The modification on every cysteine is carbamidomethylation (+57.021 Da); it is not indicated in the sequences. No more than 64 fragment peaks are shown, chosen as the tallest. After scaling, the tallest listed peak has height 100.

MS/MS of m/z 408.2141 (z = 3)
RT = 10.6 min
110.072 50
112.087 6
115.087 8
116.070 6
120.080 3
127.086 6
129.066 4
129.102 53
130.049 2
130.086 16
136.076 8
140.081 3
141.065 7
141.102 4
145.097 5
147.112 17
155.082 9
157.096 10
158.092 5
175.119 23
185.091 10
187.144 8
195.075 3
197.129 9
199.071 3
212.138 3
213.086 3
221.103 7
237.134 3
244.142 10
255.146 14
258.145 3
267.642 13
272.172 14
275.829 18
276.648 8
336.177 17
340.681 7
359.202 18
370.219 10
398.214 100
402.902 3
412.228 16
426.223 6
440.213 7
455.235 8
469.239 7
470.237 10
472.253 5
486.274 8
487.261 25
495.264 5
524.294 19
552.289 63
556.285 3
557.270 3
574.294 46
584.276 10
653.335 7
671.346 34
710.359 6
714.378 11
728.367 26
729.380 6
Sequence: RSPGPGPSQSPR (99%)
Modifications: none; Calculated mass: 1221.6214 Da; Mass error: -0.8 ppm; Protein: Calmodulin-regulated spectrin-associated protein 3 (CAMSAP3, Q9P1Y5); Species: Homo sapiens; Measured neutral mass: 1221.620 Da; Order not shown by the fragments: R1-S2, P3-G4
Annotated peaks: [(112.087, "R-NH3 immonium"), (127.086, "int(PG-CO)"), (155.082, "int(PG)"), (157.096, "int(SP-CO)"), (158.092, "y1-NH3"), (175.119, "y1"), (185.091, "int(SP)"), (244.142, "b2"), (255.146, "y2-NH3"), (267.642, "b6-H2O++"), (272.172, "y2"), (276.648, "b6++"), (336.177, "y6++"), (359.202, "y3"), (370.219, "a4"), (398.214, "b4"), (470.237, "y4-NH3"), (487.261, "y4"), (495.264, "b5"), (524.294, "a6"), (552.289, "b6"), (556.285, "y5-H2O"), (557.270, "y5-NH3"), (574.294, "y5"), (653.335, "y6-H2O"), (671.346, "y6"), (710.359, "y7-H2O"), (728.367, "y7")]

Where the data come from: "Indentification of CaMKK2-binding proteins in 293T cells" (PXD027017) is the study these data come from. The sample was sourced from Homo sapiens. Enzyme: trypsin. How were the spectra acquired? On Q Exactive, using HCD.